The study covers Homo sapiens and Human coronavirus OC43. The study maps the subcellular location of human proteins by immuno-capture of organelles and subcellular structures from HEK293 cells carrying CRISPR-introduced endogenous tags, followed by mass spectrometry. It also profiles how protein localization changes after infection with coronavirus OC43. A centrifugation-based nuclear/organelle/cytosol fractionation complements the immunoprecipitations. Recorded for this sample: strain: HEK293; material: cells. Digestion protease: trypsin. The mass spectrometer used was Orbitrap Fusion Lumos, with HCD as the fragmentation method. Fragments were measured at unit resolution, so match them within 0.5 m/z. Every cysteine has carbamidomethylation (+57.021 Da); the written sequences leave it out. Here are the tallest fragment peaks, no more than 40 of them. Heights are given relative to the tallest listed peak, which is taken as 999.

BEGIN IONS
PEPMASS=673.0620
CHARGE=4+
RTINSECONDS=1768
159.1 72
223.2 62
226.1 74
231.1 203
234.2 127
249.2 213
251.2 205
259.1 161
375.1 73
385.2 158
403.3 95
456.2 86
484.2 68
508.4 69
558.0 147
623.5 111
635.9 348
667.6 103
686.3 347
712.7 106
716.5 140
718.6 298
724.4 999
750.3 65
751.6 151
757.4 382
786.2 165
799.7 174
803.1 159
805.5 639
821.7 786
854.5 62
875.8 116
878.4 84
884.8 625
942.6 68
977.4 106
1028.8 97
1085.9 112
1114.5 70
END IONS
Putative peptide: EFGSVNGDNKPIWMHAEEREESK
Reliability: 99%
Mods: none | Chemical formula: C115H173N33O40S | Error: -1.8 ppm | Explained intensity: 60% | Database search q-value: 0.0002 | Protein: Kinesin light chain 2 (KLC2, Q9H0B6) | Location: 400-422 | Organism: Homo sapiens
Interpreted peaks:
ion	m/z
imm W	159.1
y2	234.2
a2	249.2
b2-H2O	259.1
b4-H2O	403.3
y9^2+	558.0
y10^2+	623.5
y17^3+	686.3
y11^2+	716.5
y18^3+	724.4
y19^3+	757.4
y20^3+	786.2
y21^3+	805.5
y13^2+	821.7
y15^2+	942.6
y8	977.4
y17^2+	1028.8
y18^2+	1085.9
y9	1114.5